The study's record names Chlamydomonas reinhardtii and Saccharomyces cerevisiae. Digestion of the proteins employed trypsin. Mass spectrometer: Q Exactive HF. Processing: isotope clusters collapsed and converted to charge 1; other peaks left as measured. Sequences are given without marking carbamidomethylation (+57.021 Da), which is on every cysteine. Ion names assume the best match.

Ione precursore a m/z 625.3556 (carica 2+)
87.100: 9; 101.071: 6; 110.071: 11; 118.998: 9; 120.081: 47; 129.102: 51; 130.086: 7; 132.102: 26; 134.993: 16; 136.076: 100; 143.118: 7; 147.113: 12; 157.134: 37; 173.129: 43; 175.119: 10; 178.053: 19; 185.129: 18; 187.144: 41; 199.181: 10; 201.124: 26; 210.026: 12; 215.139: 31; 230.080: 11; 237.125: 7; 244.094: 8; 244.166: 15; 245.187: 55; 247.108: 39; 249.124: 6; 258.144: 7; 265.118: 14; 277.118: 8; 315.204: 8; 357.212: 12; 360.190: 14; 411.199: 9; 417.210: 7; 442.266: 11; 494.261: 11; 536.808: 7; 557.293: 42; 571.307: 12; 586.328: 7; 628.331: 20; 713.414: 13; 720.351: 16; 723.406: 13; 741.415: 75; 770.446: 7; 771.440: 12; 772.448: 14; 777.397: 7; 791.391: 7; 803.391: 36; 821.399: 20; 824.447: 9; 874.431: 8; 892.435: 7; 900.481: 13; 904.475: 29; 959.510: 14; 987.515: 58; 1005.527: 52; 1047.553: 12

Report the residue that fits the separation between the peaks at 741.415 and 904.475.
A residue mass of 163.063, that of tyrosine (Y), matches the observed gap of 163.060.

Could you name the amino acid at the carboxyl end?
Leucine or isoleucine (L/I)

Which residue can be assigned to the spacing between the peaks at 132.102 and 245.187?
The spacing of 113.085 matches leucine or isoleucine (L/I), whose residue mass is 113.084.

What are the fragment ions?
132.102 y1 +L; 245.187 y2 +I; 185.129 b2 +AL; 442.266 b4 +KE; 571.307 b5 +E; 628.331 b6 +G; 741.415 b7 +I; 904.475 b8 +Y; 1005.527 b9 +T; 723.406 b7-18; 987.515 b9-18; 494.261 b9-18^2+; 157.134 a2; 187.144 internal TI-28; 215.139 internal TI; 237.125 internal YT-28; 247.108 internal YT-18; 258.144 internal KE; 265.118 internal YT; 136.076 immonium Y

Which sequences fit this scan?
* ALKEEGIYTIL (confident)